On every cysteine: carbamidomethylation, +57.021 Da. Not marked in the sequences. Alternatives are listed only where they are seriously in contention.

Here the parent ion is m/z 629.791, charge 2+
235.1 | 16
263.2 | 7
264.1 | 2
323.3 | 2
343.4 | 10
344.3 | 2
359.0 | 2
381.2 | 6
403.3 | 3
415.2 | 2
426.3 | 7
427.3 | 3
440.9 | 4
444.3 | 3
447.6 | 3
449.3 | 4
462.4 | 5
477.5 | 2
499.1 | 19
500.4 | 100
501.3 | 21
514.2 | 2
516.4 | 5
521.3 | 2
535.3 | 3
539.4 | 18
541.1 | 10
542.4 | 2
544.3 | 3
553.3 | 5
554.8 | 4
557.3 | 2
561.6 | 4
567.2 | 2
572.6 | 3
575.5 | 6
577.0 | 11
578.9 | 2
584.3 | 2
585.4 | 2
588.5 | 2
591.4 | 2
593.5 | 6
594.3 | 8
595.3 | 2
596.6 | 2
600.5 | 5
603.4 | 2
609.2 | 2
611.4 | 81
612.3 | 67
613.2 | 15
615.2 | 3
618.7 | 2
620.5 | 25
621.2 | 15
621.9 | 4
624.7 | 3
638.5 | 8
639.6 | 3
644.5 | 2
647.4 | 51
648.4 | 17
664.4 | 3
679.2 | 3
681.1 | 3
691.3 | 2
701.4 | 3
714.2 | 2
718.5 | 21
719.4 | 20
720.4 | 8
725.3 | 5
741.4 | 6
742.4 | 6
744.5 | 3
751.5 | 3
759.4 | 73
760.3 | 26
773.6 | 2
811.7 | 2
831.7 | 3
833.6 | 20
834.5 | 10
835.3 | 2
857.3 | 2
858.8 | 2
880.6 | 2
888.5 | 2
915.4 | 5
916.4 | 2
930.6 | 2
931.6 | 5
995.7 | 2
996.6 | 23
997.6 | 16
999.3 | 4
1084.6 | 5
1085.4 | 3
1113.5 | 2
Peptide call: DFYDAFPEVR (prob. 99%)
Mods: none; Calculated mass: 1257.5666 Da; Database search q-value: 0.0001
Ion assignments:
* 403.3 = y3
* 500.4 = y4
* 647.4 = y5
* 718.5 = y6
* 833.6 = y7
* 996.6 = y8
* 499.1 = y8^2
* 263.2 = b2
* 426.3 = b3
* 541.1 = b4
* 759.4 = b6
* 1084.6 = b9
* 701.4 = y6-NH3
* 594.3 = b5-H2O
* 741.4 = b6-H2O
* 235.1 = a2
* 584.3 = a5
* 427.3 = b3 M+1
* 501.3 = y4 M+1
* 595.3 = b5-H2O M+1
* 648.4 = y5 M+1
* 760.3 = b6 M+1
* 834.5 = y7 M+1
* 997.6 = y8 M+1
* 1085.4 = b9 M+1

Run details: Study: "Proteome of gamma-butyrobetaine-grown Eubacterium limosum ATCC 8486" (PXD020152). This sample is of Eubacterium limosum origin. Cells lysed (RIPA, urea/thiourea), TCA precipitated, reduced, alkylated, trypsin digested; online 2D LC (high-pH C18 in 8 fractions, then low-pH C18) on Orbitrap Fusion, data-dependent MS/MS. Experimental condition: strain: ATCC 8486; genome: CP019962.1; material: cells; treatment: gamma-butyrobetaine as growth substrate; dose: 50 mM; medium: defined anaerobic low salt medium. Peptides were generated by digestion with trypsin. Acquisition instrument: Orbitrap Fusion. Fragment m/z values are accurate only to about 0.5.